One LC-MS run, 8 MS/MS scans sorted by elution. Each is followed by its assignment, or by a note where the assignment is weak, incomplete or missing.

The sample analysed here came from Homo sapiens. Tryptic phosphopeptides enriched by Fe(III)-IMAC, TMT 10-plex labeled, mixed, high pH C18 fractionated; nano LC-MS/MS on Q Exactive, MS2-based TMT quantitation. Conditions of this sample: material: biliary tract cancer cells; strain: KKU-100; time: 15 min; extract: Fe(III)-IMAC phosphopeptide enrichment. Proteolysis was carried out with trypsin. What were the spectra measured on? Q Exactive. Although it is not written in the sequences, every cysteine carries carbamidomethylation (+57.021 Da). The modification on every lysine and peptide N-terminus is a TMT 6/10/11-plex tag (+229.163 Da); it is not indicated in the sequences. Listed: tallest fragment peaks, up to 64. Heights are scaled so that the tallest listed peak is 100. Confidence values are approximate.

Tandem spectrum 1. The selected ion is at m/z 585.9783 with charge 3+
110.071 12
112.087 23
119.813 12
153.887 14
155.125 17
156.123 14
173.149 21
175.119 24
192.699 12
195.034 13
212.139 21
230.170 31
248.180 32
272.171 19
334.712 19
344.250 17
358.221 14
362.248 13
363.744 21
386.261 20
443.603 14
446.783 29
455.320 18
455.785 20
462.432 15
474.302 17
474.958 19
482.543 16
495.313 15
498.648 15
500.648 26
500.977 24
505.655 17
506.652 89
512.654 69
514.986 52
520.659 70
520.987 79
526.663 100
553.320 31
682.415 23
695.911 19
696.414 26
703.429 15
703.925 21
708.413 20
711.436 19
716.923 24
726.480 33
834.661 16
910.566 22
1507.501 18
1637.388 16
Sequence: unassigned

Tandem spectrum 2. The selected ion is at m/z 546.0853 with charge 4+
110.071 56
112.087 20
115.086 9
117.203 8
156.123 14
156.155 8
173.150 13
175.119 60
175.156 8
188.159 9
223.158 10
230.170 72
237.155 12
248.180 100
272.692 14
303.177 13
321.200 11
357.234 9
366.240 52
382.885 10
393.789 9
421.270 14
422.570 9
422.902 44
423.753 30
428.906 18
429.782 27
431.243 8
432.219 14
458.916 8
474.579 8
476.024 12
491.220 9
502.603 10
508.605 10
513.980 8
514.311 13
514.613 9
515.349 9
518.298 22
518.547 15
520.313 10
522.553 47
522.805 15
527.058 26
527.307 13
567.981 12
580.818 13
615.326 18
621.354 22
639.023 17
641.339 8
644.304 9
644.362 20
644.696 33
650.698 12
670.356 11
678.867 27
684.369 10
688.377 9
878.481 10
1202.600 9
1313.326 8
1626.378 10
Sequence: not identified

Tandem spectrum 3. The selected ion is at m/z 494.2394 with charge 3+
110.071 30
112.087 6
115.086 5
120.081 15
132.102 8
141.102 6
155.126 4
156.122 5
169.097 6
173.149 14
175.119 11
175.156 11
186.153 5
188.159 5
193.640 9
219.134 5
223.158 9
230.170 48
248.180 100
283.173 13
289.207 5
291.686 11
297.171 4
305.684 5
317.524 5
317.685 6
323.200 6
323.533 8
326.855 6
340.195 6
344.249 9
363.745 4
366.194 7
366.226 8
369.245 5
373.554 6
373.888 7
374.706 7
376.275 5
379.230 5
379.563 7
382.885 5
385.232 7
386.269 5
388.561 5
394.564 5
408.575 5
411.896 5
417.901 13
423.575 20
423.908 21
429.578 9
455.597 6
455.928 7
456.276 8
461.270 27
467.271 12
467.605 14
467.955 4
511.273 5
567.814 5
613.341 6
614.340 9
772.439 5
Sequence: no confident match

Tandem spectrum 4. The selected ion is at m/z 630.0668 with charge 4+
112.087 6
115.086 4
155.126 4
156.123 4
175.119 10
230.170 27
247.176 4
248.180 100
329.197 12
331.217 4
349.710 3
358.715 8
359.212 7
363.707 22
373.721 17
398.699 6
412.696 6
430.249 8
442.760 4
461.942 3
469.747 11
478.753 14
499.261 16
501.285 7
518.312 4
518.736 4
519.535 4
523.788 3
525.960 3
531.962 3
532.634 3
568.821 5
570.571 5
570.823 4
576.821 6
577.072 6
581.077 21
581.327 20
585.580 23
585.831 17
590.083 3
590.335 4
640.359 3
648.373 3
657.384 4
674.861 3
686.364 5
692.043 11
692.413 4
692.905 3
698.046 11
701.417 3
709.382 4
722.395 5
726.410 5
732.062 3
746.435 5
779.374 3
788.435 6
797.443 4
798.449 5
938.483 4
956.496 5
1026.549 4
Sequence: none found

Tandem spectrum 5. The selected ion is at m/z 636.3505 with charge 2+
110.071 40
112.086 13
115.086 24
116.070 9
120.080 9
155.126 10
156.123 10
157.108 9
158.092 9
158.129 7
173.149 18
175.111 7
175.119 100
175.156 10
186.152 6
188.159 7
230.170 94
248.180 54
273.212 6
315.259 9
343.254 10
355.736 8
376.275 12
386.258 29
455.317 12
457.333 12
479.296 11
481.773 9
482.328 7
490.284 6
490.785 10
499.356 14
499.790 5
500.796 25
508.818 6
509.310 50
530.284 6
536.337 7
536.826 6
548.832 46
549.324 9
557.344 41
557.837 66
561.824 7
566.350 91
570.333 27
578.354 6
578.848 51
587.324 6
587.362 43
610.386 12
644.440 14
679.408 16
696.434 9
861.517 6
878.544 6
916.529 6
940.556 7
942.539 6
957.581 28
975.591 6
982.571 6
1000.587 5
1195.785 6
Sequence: LRQS(+79.97)FRR [55%]; or none of these [45%]
Assigned peaks:
110.071 40 n/a
112.086 13 imm R-NH3
115.086 24 n/a
116.070 9 n/a
120.080 9 imm F
155.126 10 n/a
156.123 10 n/a
157.108 9 y1-H2O
158.092 9 y1-NH3
158.129 7 n/a
173.149 18 n/a
175.111 7 n/a
175.119 100 y1
175.156 10 n/a
186.152 6 n/a
188.159 7 n/a
230.170 94 intact tag
248.180 54 n/a
273.212 6 n/a
315.259 9 a1
343.254 10 b1
355.736 8 n/a
376.275 12 n/a
386.258 29 n/a
455.317 12 n/a
457.333 12 n/a
479.296 11 n/a
481.773 9 n/a
482.328 7 b2-NH3
490.284 6 n/a
490.785 10 n/a
499.356 14 b2
499.790 5 n/a
500.796 25 n/a
508.818 6 n/a
509.310 50 n/a
530.284 6 n/a
536.337 7 n/a
536.826 6 n/a
548.832 46 n/a
549.324 9 n/a
557.344 41 n/a
557.837 66 n/a
561.824 7 n/a
566.350 91 n/a
570.333 27 n/a
578.354 6 n/a
578.848 51 n/a
587.324 6 n/a
587.362 43 precursor-H3PO4 2+
610.386 12 b3-NH3
644.440 14 n/a
679.408 16 n/a
696.434 9 b4-H3PO4
861.517 6 n/a
878.544 6 n/a
916.529 6 n/a
940.556 7 n/a
942.539 6 n/a
957.581 28 n/a
975.591 6 n/a
982.571 6 n/a
1000.587 5 n/a
1195.785 6 n/a

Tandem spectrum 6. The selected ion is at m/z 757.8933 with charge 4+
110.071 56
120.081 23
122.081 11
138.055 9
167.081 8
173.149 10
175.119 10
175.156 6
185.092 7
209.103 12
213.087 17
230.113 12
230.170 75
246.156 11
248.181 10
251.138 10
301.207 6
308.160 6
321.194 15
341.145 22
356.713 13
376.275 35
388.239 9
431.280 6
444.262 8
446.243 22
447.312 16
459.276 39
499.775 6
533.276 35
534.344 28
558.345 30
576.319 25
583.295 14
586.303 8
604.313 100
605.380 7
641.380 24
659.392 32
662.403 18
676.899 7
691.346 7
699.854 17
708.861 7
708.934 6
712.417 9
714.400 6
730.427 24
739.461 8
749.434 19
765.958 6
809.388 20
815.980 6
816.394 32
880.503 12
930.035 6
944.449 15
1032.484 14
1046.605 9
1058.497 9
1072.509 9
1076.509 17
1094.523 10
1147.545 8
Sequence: TDSAPDQQVET(+79.97)GKSPSLSGASAK [90%]
Mods: phosphorylation on T11 | Calculated monoisotopic mass: 3027.5370 Da | Bonds covered: 13 of 22 | Order not fixed by the main ion series: T1-D2, P5-D6, V9-S14, P15-L17
Assigned peaks:
110.071 56 n/a
120.081 23 n/a
122.081 11 n/a
138.055 9 n/a
167.081 8 n/a
173.149 10 n/a
175.119 10 n/a
175.156 6 n/a
185.092 7 n/a
209.103 12 n/a
213.087 17 n/a
230.113 12 int ASA
230.170 75 intact tag
246.156 11 n/a
248.181 10 n/a
251.138 10 n/a
301.207 6 n/a
308.160 6 n/a
321.194 15 n/a
341.145 22 int PDQ
356.713 13 n/a
376.275 35 y1
388.239 9 n/a
431.280 6 n/a
444.262 8 n/a
446.243 22 b2
447.312 16 y2
459.276 39 n/a
499.775 6 n/a
533.276 35 b3
534.344 28 y3
558.345 30 n/a
576.319 25 a4
583.295 14 n/a
586.303 8 b4-H2O
604.313 100 b4
605.380 7 y4
641.380 24 n/a
659.392 32 n/a
662.403 18 y5
676.899 7 n/a
691.346 7 n/a
699.854 17 n/a
708.861 7 n/a
708.934 6 n/a
712.417 9 n/a
714.400 6 n/a
730.427 24 n/a
739.461 8 n/a
749.434 19 y6
765.958 6 n/a
809.388 20 n/a
815.980 6 y13-H3PO4 2+
816.394 32 b6
880.503 12 y14-H3PO4 2+
930.035 6 y15-H3PO4 2+
944.449 15 b7
1032.484 14 n/a
1046.605 9 y9
1058.497 9 n/a
1072.509 9 b8
1076.509 17 n/a
1094.523 10 n/a
1147.545 8 n/a

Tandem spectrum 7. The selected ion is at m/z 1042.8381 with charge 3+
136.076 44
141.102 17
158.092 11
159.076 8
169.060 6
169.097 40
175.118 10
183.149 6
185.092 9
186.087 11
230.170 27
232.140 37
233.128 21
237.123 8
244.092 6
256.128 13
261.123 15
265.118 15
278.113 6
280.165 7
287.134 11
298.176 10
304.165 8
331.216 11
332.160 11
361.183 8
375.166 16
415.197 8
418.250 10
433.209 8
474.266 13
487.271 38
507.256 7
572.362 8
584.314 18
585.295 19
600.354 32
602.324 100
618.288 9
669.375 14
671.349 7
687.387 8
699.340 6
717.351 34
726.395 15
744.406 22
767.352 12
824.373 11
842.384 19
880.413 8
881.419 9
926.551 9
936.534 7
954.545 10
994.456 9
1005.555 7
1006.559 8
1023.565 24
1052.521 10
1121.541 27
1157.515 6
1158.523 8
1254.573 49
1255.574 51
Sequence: none found

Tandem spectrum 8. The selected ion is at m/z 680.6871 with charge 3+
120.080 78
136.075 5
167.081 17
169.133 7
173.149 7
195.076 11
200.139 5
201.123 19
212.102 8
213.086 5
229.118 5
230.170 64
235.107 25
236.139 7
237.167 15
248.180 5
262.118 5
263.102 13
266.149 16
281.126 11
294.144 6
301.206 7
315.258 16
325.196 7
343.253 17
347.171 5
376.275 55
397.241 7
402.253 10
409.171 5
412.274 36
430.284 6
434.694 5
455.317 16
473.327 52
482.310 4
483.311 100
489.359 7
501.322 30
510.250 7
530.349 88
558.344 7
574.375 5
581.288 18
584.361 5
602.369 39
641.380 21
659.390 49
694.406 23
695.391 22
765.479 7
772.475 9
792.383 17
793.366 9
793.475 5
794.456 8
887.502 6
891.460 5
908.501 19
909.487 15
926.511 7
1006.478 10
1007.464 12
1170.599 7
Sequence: none found